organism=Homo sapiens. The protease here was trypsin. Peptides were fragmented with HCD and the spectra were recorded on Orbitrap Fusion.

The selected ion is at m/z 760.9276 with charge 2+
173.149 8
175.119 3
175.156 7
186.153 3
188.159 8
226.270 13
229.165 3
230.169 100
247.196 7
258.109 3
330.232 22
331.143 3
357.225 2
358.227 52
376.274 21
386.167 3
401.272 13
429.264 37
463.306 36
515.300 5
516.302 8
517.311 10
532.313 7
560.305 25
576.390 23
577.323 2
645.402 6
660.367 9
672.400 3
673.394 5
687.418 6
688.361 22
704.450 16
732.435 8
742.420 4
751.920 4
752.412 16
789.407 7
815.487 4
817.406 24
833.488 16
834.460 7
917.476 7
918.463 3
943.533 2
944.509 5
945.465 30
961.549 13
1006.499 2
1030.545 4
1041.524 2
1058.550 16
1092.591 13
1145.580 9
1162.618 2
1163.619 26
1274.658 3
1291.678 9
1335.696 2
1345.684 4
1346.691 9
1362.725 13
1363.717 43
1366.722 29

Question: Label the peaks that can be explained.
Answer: 376.274 = y(1), 463.306 = y(2), 576.390 = y(3), 704.450 = y(4), 833.488 = y(5), 961.549 = y(6), 1092.591 = y(7), 1163.619 = y(8), 358.227 = b(1), 429.264 = b(2), 560.305 = b(3), 688.361 = b(4), 817.406 = b(5), 945.465 = b(6), 1058.550 = b(7), 1145.580 = b(8), 687.418 = y(4)-NH3, 815.487 = y(5)-H2O, 943.533 = y(6)-H2O, 1041.524 = b(7)-NH3, 330.232 = a(1), 401.272 = a(2), 532.313 = a(3), 660.367 = a(4), 789.407 = a(5), 751.920 = precursor-H2O++, 752.412 = precursor-NH3++, 258.109 = int QE, 331.143 = int AMQ, 386.167 = int QEQ, 230.169 = cleaved tag

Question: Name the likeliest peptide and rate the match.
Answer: [TMT6plex]-QAMQEQLSK[TMT6plex]
Confidence in the match: secure
Other candidates: n/a

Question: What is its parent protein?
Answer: U3 small nucleolar RNA-associated protein 14 homolog A (UTP14A, Q9BVJ6), residues 321 to 329.

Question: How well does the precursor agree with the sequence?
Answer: m/z calculated: 760.9290. Resulting error: -1.8 ppm.

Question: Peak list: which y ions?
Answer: y1, y2, y3, y4, y5, y6, y7 and y8.